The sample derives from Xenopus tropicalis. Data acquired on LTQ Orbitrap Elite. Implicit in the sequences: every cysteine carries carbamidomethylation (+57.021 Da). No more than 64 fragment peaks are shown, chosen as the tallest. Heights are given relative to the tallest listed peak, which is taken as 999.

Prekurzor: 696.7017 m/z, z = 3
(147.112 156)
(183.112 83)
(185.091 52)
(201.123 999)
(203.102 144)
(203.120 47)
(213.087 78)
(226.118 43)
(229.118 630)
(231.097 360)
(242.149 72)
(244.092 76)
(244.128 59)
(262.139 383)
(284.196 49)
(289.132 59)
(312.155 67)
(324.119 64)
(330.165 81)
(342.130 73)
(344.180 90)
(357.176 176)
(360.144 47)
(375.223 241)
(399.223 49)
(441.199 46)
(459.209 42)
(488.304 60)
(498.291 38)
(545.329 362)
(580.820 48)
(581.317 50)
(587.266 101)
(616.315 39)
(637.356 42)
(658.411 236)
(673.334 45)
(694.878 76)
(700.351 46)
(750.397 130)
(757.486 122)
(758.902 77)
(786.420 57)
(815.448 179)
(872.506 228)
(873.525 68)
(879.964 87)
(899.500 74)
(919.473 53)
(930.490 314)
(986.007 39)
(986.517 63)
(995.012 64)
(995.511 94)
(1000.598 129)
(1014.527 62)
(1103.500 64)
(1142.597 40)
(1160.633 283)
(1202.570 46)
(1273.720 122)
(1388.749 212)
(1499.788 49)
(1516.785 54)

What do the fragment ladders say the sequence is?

The precursor at m/z 696.7017, charge 3+, has a neutral mass of 2087.083 Da.

From the C-terminus, the y series, with water plus one proton (19.018) as its origin:
y1 147.112: +128.094 = K
y2 262.139: +115.027 = D
y3 375.223: +113.084 = L/I
y4 488.304: +113.081 = L/I
y5 545.329: +57.025 = G
y6 658.411: +113.082 = L/I
y7 757.486: +99.075 = V
y8 872.506: +115.020 = D
y9 1000.598: +128.092 = K
y10 1160.633: +160.035 = C(+57.02)
y11 1273.720: +113.087 = L/I
y12 1388.749: +115.029 = D
Intact peptide (MH+) less the final y ion: 699.34 = an unresolved gap

b series | from N-terminus | start H+ (1.007):
b2 229.118: +228.111 = a gap, perhaps D + L/I, or E + V, or M + P
b3 330.165: +101.047 = T
b4 459.209: +129.044 = E
b6 700.351: +241.142 = a gap, perhaps L/I + Q

Combined: {228.111}TE{241.142}DLCKDVLGLLDK. These steps give only the mass of each gap. Each L may be isoleucine.

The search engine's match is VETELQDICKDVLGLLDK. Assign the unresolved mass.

228.111 Da is VE, whose residues add up to 228.111.
241.142 Da is LQ, whose residues add up to 241.143.
The whole peptide comes to 2087.082 Da, against 2087.083 measured.

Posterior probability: 99%
Annotation: 147.11 y1, 201.12 a2, 203.10 int ET-CO, 213.09 int ET-H2O, 229.12 b2, 231.10 int ET, 242.15 int LQ, 244.09 int QD, 244.13 y2-H2O, 262.14 y2, 284.20 int LGL, 289.13 int CK, 312.16 b3-H2O, 330.17 b3, 342.13 int ETE-H2O, 344.18 int TEL, 357.18 int LQD, 360.14 int ETE, 375.22 y3, 399.22 int GLLD, 441.20 b4-H2O, 459.21 b4, 488.30 y4, 545.33 y5, 580.82 y10++, 581.32 y10++ isotope, 637.36 y11++, 658.41 y6, 694.88 y12++, 700.35 b6, 750.40 y13-NH3++, 757.49 y7, 758.90 y13++, 815.45 y14++, 872.51 y8, 879.96 y15++, 930.49 y16++, 986.01 y17-H2O++, 986.52 y17-H2O++ isotope, 995.01 y17++, 995.51 y17++ isotope, 1000.60 y9, 1160.63 y10, 1273.72 y11, 1388.75 y12, 1499.79 y13-NH3, 1516.79 y13